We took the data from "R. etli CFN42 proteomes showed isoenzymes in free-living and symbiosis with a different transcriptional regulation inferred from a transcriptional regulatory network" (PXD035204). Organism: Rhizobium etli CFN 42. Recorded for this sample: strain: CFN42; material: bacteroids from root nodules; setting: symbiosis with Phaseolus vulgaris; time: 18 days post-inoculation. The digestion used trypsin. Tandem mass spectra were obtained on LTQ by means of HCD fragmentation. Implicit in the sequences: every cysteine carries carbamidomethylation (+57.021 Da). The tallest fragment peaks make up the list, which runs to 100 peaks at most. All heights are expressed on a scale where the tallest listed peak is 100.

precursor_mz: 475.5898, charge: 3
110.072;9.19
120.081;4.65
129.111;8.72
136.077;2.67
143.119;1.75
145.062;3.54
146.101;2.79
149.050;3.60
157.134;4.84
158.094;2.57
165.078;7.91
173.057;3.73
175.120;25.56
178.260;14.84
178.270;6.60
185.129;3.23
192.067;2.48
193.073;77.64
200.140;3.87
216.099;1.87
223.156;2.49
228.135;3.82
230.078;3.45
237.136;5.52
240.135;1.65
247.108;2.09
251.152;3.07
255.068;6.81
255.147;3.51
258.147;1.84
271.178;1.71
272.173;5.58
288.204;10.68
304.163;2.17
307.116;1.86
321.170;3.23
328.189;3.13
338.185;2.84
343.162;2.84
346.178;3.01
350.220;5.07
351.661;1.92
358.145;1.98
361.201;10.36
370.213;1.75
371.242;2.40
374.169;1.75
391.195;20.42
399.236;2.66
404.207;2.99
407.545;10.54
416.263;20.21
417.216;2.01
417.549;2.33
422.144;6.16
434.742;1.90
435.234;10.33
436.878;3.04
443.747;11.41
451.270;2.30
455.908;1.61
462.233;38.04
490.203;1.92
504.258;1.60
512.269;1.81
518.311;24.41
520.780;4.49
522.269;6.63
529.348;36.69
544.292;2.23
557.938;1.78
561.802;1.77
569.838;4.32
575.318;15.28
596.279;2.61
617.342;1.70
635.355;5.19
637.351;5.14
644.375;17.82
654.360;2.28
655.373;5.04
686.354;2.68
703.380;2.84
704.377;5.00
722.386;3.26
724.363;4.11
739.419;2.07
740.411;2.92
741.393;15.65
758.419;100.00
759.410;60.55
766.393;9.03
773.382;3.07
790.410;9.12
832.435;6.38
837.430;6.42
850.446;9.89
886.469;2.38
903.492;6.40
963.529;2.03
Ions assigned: 175.120 [y1 +R] | 304.163 [y2 +E] | 391.195 [y3 +S] | 462.233 [y4 +A] | 575.318 [y5 +L] | 703.380 [y6 +Q] | 790.410 [y7 +S] | 903.492 [y8 +I] | 520.780 [y9++ +H] | 655.373 [y12++ +GLV] | 173.057 [b2 +DG] | 522.269 [b5 +LVH] | 635.355 [b6 +I] | 722.386 [b7 +S] | 850.446 [b8 +Q] | 963.529 [b9 +L] | 158.094 [y1-NH3] | 374.169 [y3-NH3] | 686.354 [y6-NH3] | 773.382 [y7-NH3] | 886.469 [y8-NH3] | 512.269 [y9-NH3++] | 561.802 [y10-NH3++] | 504.258 [b5-H2O] | 617.342 [b6-H2O] | 704.377 [b7-H2O] | 832.435 [b8-H2O] | 417.216 [b8-NH3++] | 145.062 [a2] | 258.147 [a3] | 338.185 [int(HIS)] | 350.220 [int(LVH)] | 110.072 [H immonium]
First choice: DGLVHISQLASER, 99%
Modifications: none; Calculated mass: 1423.7419 Da; Intensity explained: 26%; Backbone bonds with an ion: 11 of 12; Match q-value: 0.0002; Protein: Polyribonucleotide nucleotidyltransferase (pnp, Q2KE00); Protein positions: 647-659; Order not shown by the fragments: L3-V4